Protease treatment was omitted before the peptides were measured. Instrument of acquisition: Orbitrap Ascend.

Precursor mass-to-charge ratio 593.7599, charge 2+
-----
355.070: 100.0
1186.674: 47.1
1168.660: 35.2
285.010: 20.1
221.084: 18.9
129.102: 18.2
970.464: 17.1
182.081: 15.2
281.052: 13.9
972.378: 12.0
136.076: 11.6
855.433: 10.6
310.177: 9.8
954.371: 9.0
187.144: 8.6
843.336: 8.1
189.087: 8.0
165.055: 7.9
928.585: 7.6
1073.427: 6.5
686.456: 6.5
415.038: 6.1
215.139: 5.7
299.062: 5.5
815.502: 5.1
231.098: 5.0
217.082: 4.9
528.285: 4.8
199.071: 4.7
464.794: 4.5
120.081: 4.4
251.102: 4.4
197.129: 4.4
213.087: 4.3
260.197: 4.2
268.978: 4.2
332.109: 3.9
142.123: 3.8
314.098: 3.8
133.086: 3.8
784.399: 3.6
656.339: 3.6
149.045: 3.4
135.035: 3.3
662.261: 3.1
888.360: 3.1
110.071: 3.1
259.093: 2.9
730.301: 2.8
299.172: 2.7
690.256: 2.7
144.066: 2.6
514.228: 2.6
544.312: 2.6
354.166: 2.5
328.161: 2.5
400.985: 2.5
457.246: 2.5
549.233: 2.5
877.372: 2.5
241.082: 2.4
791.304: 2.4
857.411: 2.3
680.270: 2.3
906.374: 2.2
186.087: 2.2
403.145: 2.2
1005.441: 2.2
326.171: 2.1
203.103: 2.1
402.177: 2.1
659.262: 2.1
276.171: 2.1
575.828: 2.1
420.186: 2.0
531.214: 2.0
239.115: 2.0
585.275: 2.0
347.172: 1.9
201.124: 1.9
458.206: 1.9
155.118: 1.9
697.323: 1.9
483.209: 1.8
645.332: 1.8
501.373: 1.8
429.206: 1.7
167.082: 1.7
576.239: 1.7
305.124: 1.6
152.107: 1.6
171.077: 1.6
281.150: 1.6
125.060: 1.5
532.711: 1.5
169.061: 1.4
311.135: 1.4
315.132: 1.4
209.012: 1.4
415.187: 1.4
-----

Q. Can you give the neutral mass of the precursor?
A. The value is 1185.505 Da, the product of (m/z − 1.00728) and 2.

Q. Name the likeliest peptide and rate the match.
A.
1. LTEYMEHTY (confident)

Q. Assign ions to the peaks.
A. {"110.071": "imm H", "136.076": "imm Y", "182.081": "y_1", "187.144": "a_2", "197.129": "b_2-H2O", "215.139": "b_2", "326.171": "b_3-H2O", "402.177": "y_3-H2O", "420.186": "y_3", "549.233": "y_4", "662.261": "y_5-H2O", "680.270": "y_5", "843.336": "y_6", "954.371": "y_7-H2O", "972.378": "y_7", "1005.441": "b_8", "1073.427": "y_8"}

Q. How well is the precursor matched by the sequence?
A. The mass error is +3.4 ppm, as the calculated m/z is 593.7579.

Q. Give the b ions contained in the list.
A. b2 and b8.

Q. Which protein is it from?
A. Oxysterol-binding protein-related protein 1 (OSBPL1A, Q9BXW6), residues 580 to 588.